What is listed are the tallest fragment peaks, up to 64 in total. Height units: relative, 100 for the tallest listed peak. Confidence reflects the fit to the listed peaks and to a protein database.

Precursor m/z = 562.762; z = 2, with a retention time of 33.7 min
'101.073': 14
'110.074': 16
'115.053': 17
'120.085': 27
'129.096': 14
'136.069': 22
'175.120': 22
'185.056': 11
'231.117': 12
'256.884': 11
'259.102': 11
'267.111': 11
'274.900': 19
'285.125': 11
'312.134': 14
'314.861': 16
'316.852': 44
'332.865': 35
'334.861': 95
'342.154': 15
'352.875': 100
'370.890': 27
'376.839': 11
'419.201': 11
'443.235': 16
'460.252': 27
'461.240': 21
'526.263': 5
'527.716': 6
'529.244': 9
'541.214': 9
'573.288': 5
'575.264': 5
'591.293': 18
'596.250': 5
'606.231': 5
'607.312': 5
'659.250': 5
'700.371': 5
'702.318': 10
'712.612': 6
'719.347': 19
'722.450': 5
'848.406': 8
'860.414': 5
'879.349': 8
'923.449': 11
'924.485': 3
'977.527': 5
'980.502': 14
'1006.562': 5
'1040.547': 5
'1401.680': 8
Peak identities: 175.12 [y1 +R], 460.25 [y4 +PTS], 591.29 [y5 +M], 719.35 [y6 +Q], 923.45 [y8 +GF], 259.10 [b3 +SNG], 573.29 [y5-H2O], 702.32 [y6-NH3], 848.41 [y7-H2O], 185.06 [b2-NH3], 101.07 [Imm-Q]
Peptide call: SNGFQMPTSR
ID confidence: high
Modified residues: none | Calculated mass: 1123.5080 Da | Backbone bonds with an ion: 6 of 9 | From protein: ATP-dependent Clp protease proteolytic subunit 1 (clpP1, Q8NN02) | Protein positions: 2-11 | Order taken from the database: S1-N2, P7-S9

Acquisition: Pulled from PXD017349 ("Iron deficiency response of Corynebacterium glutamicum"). Species: Corynebacterium glutamicum ATCC 13032. Recorded for this sample: strain: ATCC 13032; genotype: wild type; material: cells; medium: glucose minimal medium; time: late exponential phase; treatment: regular iron; dose: 36 µM iron. The protein sample was treated with trypsin for digestion. Recorded on TripleTOF 6600.